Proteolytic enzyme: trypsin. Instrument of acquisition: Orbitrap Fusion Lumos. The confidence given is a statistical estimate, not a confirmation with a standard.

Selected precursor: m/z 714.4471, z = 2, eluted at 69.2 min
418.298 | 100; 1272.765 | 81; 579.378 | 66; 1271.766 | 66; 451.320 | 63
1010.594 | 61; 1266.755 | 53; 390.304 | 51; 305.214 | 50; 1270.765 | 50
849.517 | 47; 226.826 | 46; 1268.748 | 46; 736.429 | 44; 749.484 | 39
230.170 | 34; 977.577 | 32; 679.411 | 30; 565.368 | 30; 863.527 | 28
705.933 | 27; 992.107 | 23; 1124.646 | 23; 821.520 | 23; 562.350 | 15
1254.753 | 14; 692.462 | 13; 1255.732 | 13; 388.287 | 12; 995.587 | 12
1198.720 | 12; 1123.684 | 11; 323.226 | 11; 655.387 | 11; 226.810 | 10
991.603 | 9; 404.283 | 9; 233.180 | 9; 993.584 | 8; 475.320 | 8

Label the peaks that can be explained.
| m/z | ion |
|---|---|
| 451.320 | y1 +K(+304.21) |
| 579.378 | y2 +Q |
| 692.462 | y3 +I |
| 749.484 | y4 +G |
| 863.527 | y5 +N |
| 1010.594 | y6 +F |
| 418.298 | b1 +(+304.21)-I |
| 565.368 | b2 +F |
| 679.411 | b3 +N |
| 736.429 | b4 +G |
| 849.517 | b5 +I |
| 977.577 | b6 +Q |
| 562.350 | y2-NH3 |
| 390.304 | a1 |
| 821.520 | a5 |
| 705.933 | precursor-NH3++ |
| 305.214 | cleaved tag |

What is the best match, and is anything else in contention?
(+304.21)-IFNGIQK(+304.21), 99%

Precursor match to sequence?
Against the calculated m/z of 714.4469, the error is +0.2 ppm.